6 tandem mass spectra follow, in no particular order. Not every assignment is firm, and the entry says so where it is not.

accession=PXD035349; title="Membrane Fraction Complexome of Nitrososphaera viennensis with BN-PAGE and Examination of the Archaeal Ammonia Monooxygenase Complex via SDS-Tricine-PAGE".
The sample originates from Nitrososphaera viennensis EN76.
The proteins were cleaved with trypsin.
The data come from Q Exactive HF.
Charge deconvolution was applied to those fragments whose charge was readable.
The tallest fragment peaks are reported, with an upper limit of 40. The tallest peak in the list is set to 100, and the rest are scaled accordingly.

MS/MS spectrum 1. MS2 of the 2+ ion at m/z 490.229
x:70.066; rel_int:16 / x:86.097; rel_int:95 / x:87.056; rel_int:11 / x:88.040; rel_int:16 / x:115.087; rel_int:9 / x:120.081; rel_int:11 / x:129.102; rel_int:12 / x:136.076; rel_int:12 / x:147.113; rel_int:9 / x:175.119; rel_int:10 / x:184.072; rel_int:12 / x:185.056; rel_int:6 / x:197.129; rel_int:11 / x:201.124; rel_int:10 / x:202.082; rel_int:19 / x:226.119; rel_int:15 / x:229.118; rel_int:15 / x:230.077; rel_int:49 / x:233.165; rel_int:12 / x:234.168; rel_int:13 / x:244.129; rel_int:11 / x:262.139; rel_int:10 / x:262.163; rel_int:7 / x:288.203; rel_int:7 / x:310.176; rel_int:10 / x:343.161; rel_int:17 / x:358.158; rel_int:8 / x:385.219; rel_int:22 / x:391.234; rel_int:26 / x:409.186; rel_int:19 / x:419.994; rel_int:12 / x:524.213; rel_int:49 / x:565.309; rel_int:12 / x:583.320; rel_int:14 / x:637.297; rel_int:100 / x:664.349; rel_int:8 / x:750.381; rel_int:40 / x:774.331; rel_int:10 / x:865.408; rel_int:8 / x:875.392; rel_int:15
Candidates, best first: {"NDILDM[Dioxidation]AR": "fairly confident"}
Annotated peaks:
x:70.066; rel_int:16; label:unknown / x:86.097; rel_int:95; label:imm L/I / x:87.056; rel_int:11; label:a1 / x:88.040; rel_int:16; label:imm D / x:115.087; rel_int:9; label:unknown / x:120.081; rel_int:11; label:unknown / x:129.102; rel_int:12; label:unknown / x:136.076; rel_int:12; label:unknown / x:147.113; rel_int:9; label:unknown / x:175.119; rel_int:10; label:y1 / x:184.072; rel_int:12; label:unknown / x:185.056; rel_int:6; label:unknown / x:197.129; rel_int:11; label:unknown / x:201.124; rel_int:10; label:int. DI-CO / x:202.082; rel_int:19; label:a2 / x:226.119; rel_int:15; label:unknown / x:229.118; rel_int:15; label:int. DI / x:230.077; rel_int:49; label:b2 / x:233.165; rel_int:12; label:unknown / x:234.168; rel_int:13; label:unknown / x:244.129; rel_int:11; label:unknown / x:262.139; rel_int:10; label:unknown / x:262.163; rel_int:7; label:unknown / x:288.203; rel_int:7; label:unknown / x:310.176; rel_int:10; label:unknown / x:343.161; rel_int:17; label:b3 / x:358.158; rel_int:8; label:unknown / x:385.219; rel_int:22; label:unknown / x:391.234; rel_int:26; label:unknown / x:409.186; rel_int:19; label:y3 / x:419.994; rel_int:12; label:unknown / x:524.213; rel_int:49; label:y4 / x:565.309; rel_int:12; label:unknown / x:583.320; rel_int:14; label:unknown / x:637.297; rel_int:100; label:y5 / x:664.349; rel_int:8; label:unknown / x:750.381; rel_int:40; label:y6 / x:774.331; rel_int:10; label:unknown / x:865.408; rel_int:8; label:y7 / x:875.392; rel_int:15; label:unknown

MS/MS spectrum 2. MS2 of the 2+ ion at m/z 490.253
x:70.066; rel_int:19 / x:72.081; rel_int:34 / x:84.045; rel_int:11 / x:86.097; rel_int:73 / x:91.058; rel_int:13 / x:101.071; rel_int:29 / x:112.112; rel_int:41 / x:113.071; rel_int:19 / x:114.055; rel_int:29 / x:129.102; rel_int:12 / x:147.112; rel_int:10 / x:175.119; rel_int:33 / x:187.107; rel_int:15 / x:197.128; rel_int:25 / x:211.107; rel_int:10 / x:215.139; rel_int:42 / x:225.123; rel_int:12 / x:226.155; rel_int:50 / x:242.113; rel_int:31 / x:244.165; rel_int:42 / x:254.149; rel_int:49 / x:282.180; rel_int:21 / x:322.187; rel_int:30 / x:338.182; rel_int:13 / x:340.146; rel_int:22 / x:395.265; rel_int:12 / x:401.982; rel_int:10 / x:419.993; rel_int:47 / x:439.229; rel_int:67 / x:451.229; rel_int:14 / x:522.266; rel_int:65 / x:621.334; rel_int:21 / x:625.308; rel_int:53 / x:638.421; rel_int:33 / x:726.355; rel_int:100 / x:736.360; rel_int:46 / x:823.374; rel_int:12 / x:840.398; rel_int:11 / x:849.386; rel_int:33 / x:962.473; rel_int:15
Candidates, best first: {"[Delta:H(2)C(2)]-LNTWTYR": "fairly confident"}
Annotated peaks:
x:70.066; rel_int:19; label:unknown / x:72.081; rel_int:34; label:unknown / x:84.045; rel_int:11; label:unknown / x:86.097; rel_int:73; label:imm L/I / x:91.058; rel_int:13; label:unknown / x:101.071; rel_int:29; label:unknown / x:112.112; rel_int:41; label:a1 / x:113.071; rel_int:19; label:unknown / x:114.055; rel_int:29; label:unknown / x:129.102; rel_int:12; label:unknown / x:147.112; rel_int:10; label:unknown / x:175.119; rel_int:33; label:y1 / x:187.107; rel_int:15; label:unknown / x:197.128; rel_int:25; label:unknown / x:211.107; rel_int:10; label:unknown / x:215.139; rel_int:42; label:unknown / x:225.123; rel_int:12; label:unknown / x:226.155; rel_int:50; label:a2 / x:242.113; rel_int:31; label:unknown / x:244.165; rel_int:42; label:unknown / x:254.149; rel_int:49; label:b2 / x:282.180; rel_int:21; label:unknown / x:322.187; rel_int:30; label:unknown / x:338.182; rel_int:13; label:y2 / x:340.146; rel_int:22; label:unknown / x:395.265; rel_int:12; label:unknown / x:401.982; rel_int:10; label:unknown / x:419.993; rel_int:47; label:unknown / x:439.229; rel_int:67; label:y3 / x:451.229; rel_int:14; label:unknown / x:522.266; rel_int:65; label:unknown / x:621.334; rel_int:21; label:unknown / x:625.308; rel_int:53; label:y4 / x:638.421; rel_int:33; label:unknown / x:726.355; rel_int:100; label:y5 / x:736.360; rel_int:46; label:unknown / x:823.374; rel_int:12; label:y6-NH3 / x:840.398; rel_int:11; label:y6 / x:849.386; rel_int:33; label:unknown / x:962.473; rel_int:15; label:unknown

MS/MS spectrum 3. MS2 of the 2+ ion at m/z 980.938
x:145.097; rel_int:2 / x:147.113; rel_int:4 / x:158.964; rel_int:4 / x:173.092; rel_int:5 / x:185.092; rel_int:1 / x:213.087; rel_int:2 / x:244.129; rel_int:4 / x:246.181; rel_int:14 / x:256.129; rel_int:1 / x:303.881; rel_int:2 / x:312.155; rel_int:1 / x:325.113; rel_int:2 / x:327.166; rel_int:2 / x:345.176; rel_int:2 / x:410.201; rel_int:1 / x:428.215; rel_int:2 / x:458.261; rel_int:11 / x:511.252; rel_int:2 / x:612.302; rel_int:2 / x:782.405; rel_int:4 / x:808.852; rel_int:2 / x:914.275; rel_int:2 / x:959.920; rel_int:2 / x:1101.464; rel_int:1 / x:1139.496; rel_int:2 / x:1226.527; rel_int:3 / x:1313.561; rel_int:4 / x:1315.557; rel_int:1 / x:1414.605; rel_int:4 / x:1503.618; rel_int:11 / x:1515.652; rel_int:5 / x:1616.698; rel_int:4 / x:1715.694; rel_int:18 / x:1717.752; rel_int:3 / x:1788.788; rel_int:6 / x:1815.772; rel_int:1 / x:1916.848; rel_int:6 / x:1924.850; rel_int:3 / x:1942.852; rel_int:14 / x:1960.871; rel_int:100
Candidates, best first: {"TAATTTTSSGAENSSNPDVK plus a sodium ion in place of a proton (+21.982 Da), site not determined": "fairly confident"}
Annotated peaks:
x:145.097; rel_int:2; label:a2 / x:147.113; rel_int:4; label:y1 / x:158.964; rel_int:4; label:unknown / x:173.092; rel_int:5; label:b2 / x:185.092; rel_int:1; label:int. PD-CO / x:213.087; rel_int:2; label:int. PD / x:244.129; rel_int:4; label:b3 / x:246.181; rel_int:14; label:y2 / x:256.129; rel_int:1; label:unknown / x:303.881; rel_int:2; label:unknown / x:312.155; rel_int:1; label:int. PDV / x:325.113; rel_int:2; label:unknown / x:327.166; rel_int:2; label:b4-H2O / x:345.176; rel_int:2; label:b4 / x:410.201; rel_int:1; label:unknown / x:428.215; rel_int:2; label:b5-H2O / x:458.261; rel_int:11; label:y4 / x:511.252; rel_int:2; label:unknown / x:612.302; rel_int:2; label:unknown / x:782.405; rel_int:4; label:unknown / x:808.852; rel_int:2; label:y16(2+) / x:914.275; rel_int:2; label:unknown / x:959.920; rel_int:2; label:unknown / x:1101.464; rel_int:1; label:b12 / x:1139.496; rel_int:2; label:y11 / x:1226.527; rel_int:3; label:y12 / x:1313.561; rel_int:4; label:y13 / x:1315.557; rel_int:1; label:unknown / x:1414.605; rel_int:4; label:y14 / x:1503.618; rel_int:11; label:b16 / x:1515.652; rel_int:5; label:y15 / x:1616.698; rel_int:4; label:y16 / x:1715.694; rel_int:18; label:b18 / x:1717.752; rel_int:3; label:y17 / x:1788.788; rel_int:6; label:y18 / x:1815.772; rel_int:1; label:unknown / x:1916.848; rel_int:6; label:unknown / x:1924.850; rel_int:3; label:unknown / x:1942.852; rel_int:14; label:unknown / x:1960.871; rel_int:100; label:prec

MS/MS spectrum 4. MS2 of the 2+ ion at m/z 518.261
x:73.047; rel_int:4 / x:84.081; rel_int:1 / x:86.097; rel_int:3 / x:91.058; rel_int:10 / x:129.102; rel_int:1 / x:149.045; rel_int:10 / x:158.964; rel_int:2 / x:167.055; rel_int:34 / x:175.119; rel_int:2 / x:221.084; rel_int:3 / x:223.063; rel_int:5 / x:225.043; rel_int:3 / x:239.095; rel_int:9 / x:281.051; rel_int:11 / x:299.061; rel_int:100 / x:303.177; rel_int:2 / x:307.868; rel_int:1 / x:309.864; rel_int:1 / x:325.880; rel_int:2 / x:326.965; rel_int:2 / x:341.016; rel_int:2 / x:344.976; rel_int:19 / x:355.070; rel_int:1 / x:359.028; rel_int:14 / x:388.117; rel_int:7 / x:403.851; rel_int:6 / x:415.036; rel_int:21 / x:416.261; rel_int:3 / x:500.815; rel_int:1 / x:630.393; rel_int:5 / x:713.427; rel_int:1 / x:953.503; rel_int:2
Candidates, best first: {"EEM[Oxidation]ITIQR": "fairly confident"}
Annotated peaks:
x:73.047; rel_int:4; label:unknown / x:84.081; rel_int:1; label:unknown / x:86.097; rel_int:3; label:imm L/I / x:91.058; rel_int:10; label:unknown / x:129.102; rel_int:1; label:unknown / x:149.045; rel_int:10; label:unknown / x:158.964; rel_int:2; label:unknown / x:167.055; rel_int:34; label:unknown / x:175.119; rel_int:2; label:y1 / x:221.084; rel_int:3; label:unknown / x:223.063; rel_int:5; label:unknown / x:225.043; rel_int:3; label:unknown / x:239.095; rel_int:9; label:unknown / x:281.051; rel_int:11; label:unknown / x:299.061; rel_int:100; label:unknown / x:303.177; rel_int:2; label:y2 / x:307.868; rel_int:1; label:unknown / x:309.864; rel_int:1; label:unknown / x:325.880; rel_int:2; label:unknown / x:326.965; rel_int:2; label:unknown / x:341.016; rel_int:2; label:unknown / x:344.976; rel_int:19; label:unknown / x:355.070; rel_int:1; label:unknown / x:359.028; rel_int:14; label:unknown / x:388.117; rel_int:7; label:b3-H2O / x:403.851; rel_int:6; label:unknown / x:415.036; rel_int:21; label:unknown / x:416.261; rel_int:3; label:y3 / x:500.815; rel_int:1; label:unknown / x:630.393; rel_int:5; label:y5 / x:713.427; rel_int:1; label:y6-CH4SO / x:953.503; rel_int:2; label:unknown

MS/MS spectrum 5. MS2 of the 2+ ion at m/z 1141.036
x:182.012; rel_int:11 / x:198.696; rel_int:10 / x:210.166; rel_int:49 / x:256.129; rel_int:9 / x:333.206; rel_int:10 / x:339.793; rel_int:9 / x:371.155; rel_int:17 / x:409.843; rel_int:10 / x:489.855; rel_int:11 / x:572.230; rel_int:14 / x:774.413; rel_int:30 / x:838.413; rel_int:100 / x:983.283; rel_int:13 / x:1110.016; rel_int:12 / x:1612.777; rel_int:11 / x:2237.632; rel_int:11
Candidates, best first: {"PSADSNPGSTDTITVPAFQM[Oxidation]TK": "tentative", "PSADSNPGSTDTITVP[Oxidation]AFQMTK": "doubtful"}
The site of the modification is ambiguous.
Annotated peaks, taking the likeliest candidate:
x:182.012; rel_int:11; label:unknown / x:198.696; rel_int:10; label:unknown / x:210.166; rel_int:49; label:unknown / x:256.129; rel_int:9; label:b3 / x:333.206; rel_int:10; label:unknown / x:339.793; rel_int:9; label:unknown / x:371.155; rel_int:17; label:b4 / x:409.843; rel_int:10; label:unknown / x:489.855; rel_int:11; label:unknown / x:572.230; rel_int:14; label:b6 / x:774.413; rel_int:30; label:y7-CH4SO / x:838.413; rel_int:100; label:y7 / x:983.283; rel_int:13; label:unknown / x:1110.016; rel_int:12; label:unknown / x:1612.777; rel_int:11; label:y15 / x:2237.632; rel_int:11; label:unknown

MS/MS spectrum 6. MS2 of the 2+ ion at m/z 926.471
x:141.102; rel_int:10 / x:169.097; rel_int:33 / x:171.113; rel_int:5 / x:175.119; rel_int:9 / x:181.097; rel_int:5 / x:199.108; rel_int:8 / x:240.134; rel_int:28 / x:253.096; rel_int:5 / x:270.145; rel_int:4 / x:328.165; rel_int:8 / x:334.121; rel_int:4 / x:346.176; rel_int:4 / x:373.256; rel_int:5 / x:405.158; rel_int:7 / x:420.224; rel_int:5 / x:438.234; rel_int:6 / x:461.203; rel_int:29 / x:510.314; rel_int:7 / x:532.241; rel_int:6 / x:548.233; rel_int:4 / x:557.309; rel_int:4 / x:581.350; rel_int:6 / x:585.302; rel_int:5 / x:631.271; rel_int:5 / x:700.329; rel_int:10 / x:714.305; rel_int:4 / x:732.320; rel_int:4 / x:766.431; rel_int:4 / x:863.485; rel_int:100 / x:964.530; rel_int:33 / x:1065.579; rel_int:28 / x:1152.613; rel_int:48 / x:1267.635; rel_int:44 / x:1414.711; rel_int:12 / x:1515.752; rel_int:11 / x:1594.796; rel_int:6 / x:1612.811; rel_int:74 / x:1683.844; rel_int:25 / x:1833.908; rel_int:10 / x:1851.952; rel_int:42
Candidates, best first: {"PAAPTFDSTTPANAHVVR": "confident"}
Annotated peaks:
x:141.102; rel_int:10; label:a2 / x:169.097; rel_int:33; label:b2 / x:171.113; rel_int:5; label:int. PT-CO / x:175.119; rel_int:9; label:y1 / x:181.097; rel_int:5; label:int. PT-H2O / x:199.108; rel_int:8; label:int. PT / x:240.134; rel_int:28; label:b3 / x:253.096; rel_int:5; label:unknown / x:270.145; rel_int:4; label:int. APT / x:328.165; rel_int:8; label:int. PTF-H2O / x:334.121; rel_int:4; label:unknown / x:346.176; rel_int:4; label:int. PTF / x:373.256; rel_int:5; label:y3 / x:405.158; rel_int:7; label:int. DSTT / x:420.224; rel_int:5; label:b5-H2O / x:438.234; rel_int:6; label:b5 / x:461.203; rel_int:29; label:int. PTFD / x:510.314; rel_int:7; label:y4 / x:532.241; rel_int:6; label:unknown / x:548.233; rel_int:4; label:int. PTFDS / x:557.309; rel_int:4; label:a6 / x:581.350; rel_int:6; label:y5 / x:585.302; rel_int:5; label:b6 / x:631.271; rel_int:5; label:unknown / x:700.329; rel_int:10; label:b7 / x:714.305; rel_int:4; label:unknown / x:732.320; rel_int:4; label:unknown / x:766.431; rel_int:4; label:y7 / x:863.485; rel_int:100; label:y8 / x:964.530; rel_int:33; label:y9 / x:1065.579; rel_int:28; label:y10 / x:1152.613; rel_int:48; label:y11 / x:1267.635; rel_int:44; label:y12 / x:1414.711; rel_int:12; label:y13 / x:1515.752; rel_int:11; label:y14 / x:1594.796; rel_int:6; label:y15-H2O / x:1612.811; rel_int:74; label:y15 / x:1683.844; rel_int:25; label:y16 / x:1833.908; rel_int:10; label:unknown / x:1851.952; rel_int:42; label:unknown